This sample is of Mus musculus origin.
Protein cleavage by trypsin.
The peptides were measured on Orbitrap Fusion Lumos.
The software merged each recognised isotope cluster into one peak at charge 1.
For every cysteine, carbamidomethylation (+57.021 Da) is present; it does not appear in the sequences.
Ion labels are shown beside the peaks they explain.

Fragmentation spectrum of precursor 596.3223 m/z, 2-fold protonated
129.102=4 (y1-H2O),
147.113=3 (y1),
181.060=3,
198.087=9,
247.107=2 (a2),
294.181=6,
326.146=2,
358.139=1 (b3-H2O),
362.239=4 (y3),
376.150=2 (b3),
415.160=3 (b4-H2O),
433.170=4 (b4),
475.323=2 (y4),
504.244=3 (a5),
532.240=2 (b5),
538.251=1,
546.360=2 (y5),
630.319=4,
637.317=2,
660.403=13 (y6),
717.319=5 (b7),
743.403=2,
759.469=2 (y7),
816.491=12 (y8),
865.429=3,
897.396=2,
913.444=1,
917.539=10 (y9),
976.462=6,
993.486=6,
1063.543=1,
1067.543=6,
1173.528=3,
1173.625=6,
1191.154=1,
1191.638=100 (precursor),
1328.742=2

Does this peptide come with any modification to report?
Yes, the following: cyclisation to pyroglutamate on the N-terminus.

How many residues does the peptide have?
Residues: 11.

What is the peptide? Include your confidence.
1. [Gln->pyro-Glu]-QYTGVNAISKK (prob. 0.99)

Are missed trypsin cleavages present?
Yes; the enzyme missed 1, after K10.

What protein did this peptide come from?
Actin-related protein 3 (Actr3, Q99JY9), residues 255 to 265.

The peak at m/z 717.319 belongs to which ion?
The annotation at m/z 717.319 is b7, which stands for the first 7 residues (QYTGVNA), charge 1+.